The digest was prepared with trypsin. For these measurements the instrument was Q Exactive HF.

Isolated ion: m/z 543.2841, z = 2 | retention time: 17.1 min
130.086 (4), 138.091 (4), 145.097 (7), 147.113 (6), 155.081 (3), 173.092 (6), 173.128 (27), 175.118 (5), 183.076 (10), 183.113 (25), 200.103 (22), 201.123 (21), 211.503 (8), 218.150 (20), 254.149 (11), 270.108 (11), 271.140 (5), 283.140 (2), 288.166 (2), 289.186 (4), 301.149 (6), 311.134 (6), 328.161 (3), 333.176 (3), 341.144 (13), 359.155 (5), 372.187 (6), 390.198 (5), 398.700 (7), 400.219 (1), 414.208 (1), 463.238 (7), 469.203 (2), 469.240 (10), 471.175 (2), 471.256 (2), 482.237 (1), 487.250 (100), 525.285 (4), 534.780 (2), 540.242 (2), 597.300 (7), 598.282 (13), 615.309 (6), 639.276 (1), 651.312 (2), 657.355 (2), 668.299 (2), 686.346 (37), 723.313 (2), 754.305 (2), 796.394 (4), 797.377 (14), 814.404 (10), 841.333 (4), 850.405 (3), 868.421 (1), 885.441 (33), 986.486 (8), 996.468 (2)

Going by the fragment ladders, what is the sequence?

Charge 2+ and m/z 543.2841 put the neutral mass of the precursor at 1084.554 Da.

The y series is read from the C-terminus and starts from water plus a proton (19.018):
y1 147.113: +128.095 = K
y2 218.150: +71.037 = A
y3 333.176: +115.026 = D
y4 390.198: +57.022 = G
y5 487.250: +97.052 = P
y6 615.309: +128.059 = Q
y7 686.346: +71.037 = A
y8 814.404: +128.058 = Q
y9 885.441: +71.037 = A
y10 986.486: +101.045 = T
The whole peptide (MH+) lies 99.07 above the last y ion, matching V

Beginning at a proton (1.007), read the b ions from the N-terminus:
b2 201.123: +200.116 = maybe L/I + S, or T + V; order not shown
b4 400.219: +199.096 = maybe A + Q; order not shown
b5 471.256: +71.037 = A
b? 868.421: +397.165 = a gap (residues unknown)
From: last b ion; to: whole peptide (MH+ - H2O); difference: 199.13 = maybe A + K; order not shown

Answer: the peptide is VTAQAQPGDAK, with calculated mass 1084.551 Da.

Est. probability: 99%
What each peak is:
| m/z | ion |
|---|---|
| 487.250 | y5 |
| 686.346 | y7 |
| 885.441 | y9 |
| 173.128 | a2 |
| 183.113 | b2-H2O |
| 200.103 | internal-AQ |
| 201.123 | b2 |
| 218.150 | y2 |
| 797.377 | y8-NH3 |
| 341.144 | internal-PGDA |
| 598.282 | y6-NH3 |
| 270.108 | internal-PGD |
| 254.149 | b3-H2O |
| 814.404 | y8 |
| 469.240 | y5-H2O |
| 986.486 | y10 |
| 145.097 | internal-TA-CO |
| 398.700 | y8-H2O^2 |
| 597.300 | y6-H2O |
| 147.113 | y1 |
| 615.309 | y6 |
| 372.187 | y4-H2O |
| 301.149 | internal-TAQ |
| 173.092 | internal-TA |
| 271.140 | internal-AQA |
| 390.198 | y4 |
| 130.086 | y1-NH3 |
| 796.394 | y8-H2O |
| 155.081 | internal-PG |
| 333.176 | y3 |
| 850.405 | b9-H2O |
| 328.161 | internal-QAQ |
| 471.256 | b5 |
| 283.140 | internal-QPG |
| 400.219 | b4 |
| 868.421 | b9 |